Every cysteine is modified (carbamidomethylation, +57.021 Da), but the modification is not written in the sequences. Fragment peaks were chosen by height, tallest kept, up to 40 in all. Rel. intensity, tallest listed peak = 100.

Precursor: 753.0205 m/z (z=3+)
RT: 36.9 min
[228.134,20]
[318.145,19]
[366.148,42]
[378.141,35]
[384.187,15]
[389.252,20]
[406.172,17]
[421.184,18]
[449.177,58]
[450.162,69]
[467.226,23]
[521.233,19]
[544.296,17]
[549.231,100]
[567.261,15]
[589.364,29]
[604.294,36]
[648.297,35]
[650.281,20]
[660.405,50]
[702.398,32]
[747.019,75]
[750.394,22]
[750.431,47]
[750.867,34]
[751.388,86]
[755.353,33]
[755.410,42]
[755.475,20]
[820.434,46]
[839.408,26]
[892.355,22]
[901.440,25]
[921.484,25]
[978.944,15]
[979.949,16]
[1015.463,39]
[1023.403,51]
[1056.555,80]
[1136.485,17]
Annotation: 389.252 y3, 589.364 y5, 660.405 y6, 820.434 y7, 921.484 y8, 979.949 y19 2+, 1015.463 y20 2+, 228.134 b2, 467.226 b5-NH3, 747.019 p-H2O 3+
Interpretation: QVANATNDVAGDGTTCATVLTR + a sodium ion in place of a proton (+21.982 Da) (site open), 40%

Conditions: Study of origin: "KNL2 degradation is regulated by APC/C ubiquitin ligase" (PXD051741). Material from Arabidopsis thaliana was analysed. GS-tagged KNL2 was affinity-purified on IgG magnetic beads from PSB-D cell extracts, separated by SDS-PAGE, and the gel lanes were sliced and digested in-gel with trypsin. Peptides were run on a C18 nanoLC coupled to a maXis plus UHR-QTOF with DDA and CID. The sample: extract: IgG bead affinity purification, in-gel tryptic digest. Proteins were proteolysed with trypsin. Mass spectrometer used: maXis.